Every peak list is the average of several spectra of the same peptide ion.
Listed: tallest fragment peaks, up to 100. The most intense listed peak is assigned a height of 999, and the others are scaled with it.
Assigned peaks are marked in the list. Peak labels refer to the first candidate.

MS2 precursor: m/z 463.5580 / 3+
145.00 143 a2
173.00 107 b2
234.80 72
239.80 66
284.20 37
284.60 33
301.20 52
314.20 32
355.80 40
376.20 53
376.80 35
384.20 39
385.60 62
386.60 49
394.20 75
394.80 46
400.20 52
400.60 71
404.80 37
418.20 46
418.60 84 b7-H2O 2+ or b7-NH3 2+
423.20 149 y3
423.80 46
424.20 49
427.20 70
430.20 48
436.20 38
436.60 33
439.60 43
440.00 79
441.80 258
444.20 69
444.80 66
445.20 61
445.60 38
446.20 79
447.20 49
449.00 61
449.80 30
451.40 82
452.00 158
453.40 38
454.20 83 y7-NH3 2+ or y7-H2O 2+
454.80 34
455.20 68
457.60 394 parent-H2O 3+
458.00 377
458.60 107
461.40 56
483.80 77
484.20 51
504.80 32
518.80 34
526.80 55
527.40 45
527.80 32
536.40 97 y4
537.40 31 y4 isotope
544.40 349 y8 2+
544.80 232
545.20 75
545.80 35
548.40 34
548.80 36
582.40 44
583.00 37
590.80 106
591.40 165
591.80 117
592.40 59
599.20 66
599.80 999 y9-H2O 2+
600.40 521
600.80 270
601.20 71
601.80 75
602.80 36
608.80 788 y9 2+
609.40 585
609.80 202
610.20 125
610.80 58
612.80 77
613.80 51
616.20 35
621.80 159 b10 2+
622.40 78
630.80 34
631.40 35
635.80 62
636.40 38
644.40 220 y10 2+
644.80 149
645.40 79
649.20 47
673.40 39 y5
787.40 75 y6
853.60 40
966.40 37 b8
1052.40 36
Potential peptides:
1. TAEYHNHIFEK [very strong, 99%]
Modified residues: none | Calculated monoisotopic mass: 1387.6521 Da | Explained intensity: 35% | Cleavages seen: 8 of 10

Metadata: Species sampled: Danio rerio. For these spectra the fragmentation method was CID. Fragment m/z values are accurate only to about 0.5.